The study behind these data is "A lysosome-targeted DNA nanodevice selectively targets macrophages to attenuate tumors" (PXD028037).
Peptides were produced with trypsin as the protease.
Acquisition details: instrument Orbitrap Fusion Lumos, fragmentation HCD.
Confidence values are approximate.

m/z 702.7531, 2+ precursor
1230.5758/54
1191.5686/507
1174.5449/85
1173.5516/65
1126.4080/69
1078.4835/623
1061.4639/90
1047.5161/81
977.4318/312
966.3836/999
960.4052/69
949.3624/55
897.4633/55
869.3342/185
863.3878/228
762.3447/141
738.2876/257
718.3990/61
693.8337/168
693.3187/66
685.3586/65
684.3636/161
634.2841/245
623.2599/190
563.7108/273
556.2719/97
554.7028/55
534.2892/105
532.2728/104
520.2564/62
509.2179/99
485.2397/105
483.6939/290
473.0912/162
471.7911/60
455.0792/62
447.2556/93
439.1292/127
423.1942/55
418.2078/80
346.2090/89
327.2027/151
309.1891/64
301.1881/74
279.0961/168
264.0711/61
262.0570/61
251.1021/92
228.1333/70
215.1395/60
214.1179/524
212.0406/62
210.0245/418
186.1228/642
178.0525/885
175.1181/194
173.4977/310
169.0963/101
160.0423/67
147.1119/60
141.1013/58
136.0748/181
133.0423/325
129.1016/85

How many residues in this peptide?
11 residues long.

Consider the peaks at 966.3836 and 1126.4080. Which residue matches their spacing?
The spacing comes out at 160.0244. That corresponds to cysteine (C) with carbamidomethylation, residue mass 160.0306.

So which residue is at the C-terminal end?
Arginine (R)

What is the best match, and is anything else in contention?
YDC[Carbamidomethyl]PMDNSSC[Carbamidomethyl]R (almost certain, 99%)

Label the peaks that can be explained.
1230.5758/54 [?]
1191.5686/507 [?]
1174.5449/85 [?]
1173.5516/65 [?]
1126.4080/69 [y9]
1078.4835/623 [?]
1061.4639/90 [?]
1047.5161/81 [?]
977.4318/312 [?]
966.3836/999 [y8]
960.4052/69 [?]
949.3624/55 [y8-17]
897.4633/55 [?]
869.3342/185 [y7]
863.3878/228 [?]
762.3447/141 [?]
738.2876/257 [y6]
718.3990/61 [?]
693.8337/168 [?]
693.3187/66 [?]
685.3586/65 [?]
684.3636/161 [?]
634.2841/245 [?]
623.2599/190 [y5]
563.7108/273 [y9(2+)]
556.2719/97 [?]
554.7028/55 [y9-18(2+)]
534.2892/105 [?]
532.2728/104 [?]
520.2564/62 [?]
509.2179/99 [y4]
485.2397/105 [?]
483.6939/290 [y8(2+)]
473.0912/162 [?]
471.7911/60 [?]
455.0792/62 [?]
447.2556/93 [?]
439.1292/127 [b3]
423.1942/55 [?]
418.2078/80 [?]
346.2090/89 [?]
327.2027/151 [?]
309.1891/64 [?]
301.1881/74 [?]
279.0961/168 [b2]
264.0711/61 [?]
262.0570/61 [?]
251.1021/92 [a2]
228.1333/70 [?]
215.1395/60 [?]
214.1179/524 [?]
212.0406/62 [?]
210.0245/418 [?]
186.1228/642 [?]
178.0525/885 [?]
175.1181/194 [y1]
173.4977/310 [?]
169.0963/101 [?]
160.0423/67 [?]
147.1119/60 [?]
141.1013/58 [?]
136.0748/181 [imm. Y]
133.0423/325 [imm. C(cam)]
129.1016/85 [?]
Likely interfering peptide: NVLTNTQSENER [z=2] - b2 214.1179, b3 327.2027, y3 418.2078, y5 634.2841, y6 762.3447, y7 863.3878, y8 977.4318, y9 1078.4835, y10 1191.5686